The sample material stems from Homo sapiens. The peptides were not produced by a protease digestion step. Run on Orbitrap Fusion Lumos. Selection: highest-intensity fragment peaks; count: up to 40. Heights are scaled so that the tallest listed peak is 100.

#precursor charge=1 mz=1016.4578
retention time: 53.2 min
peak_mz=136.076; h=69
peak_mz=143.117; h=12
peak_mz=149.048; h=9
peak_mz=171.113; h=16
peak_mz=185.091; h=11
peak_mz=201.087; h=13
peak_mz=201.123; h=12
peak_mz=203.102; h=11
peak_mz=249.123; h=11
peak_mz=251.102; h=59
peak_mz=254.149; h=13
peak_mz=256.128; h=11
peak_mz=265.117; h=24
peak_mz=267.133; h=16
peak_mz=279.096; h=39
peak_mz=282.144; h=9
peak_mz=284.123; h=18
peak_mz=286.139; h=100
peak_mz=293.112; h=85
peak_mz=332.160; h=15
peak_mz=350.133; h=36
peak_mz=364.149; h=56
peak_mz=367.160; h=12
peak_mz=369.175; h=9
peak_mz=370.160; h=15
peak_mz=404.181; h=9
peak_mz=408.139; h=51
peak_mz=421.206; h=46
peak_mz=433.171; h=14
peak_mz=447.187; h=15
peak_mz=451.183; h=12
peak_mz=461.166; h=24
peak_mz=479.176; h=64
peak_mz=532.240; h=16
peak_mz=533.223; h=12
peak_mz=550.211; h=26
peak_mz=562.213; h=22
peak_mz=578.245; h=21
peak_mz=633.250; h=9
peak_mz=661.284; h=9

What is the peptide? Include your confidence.
1. VADYEATTF (prob. 0.98)

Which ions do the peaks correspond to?
y2: 267.13
b2: 171.11
b3: 286.14
b5: 578.25
y2-18: 249.12
y4-18: 421.21
a2: 143.12
internal ADY: 350.13
internal YEA: 364.15
internal DYE: 408.14
internal ADYE: 479.18
Imm-Y: 136.08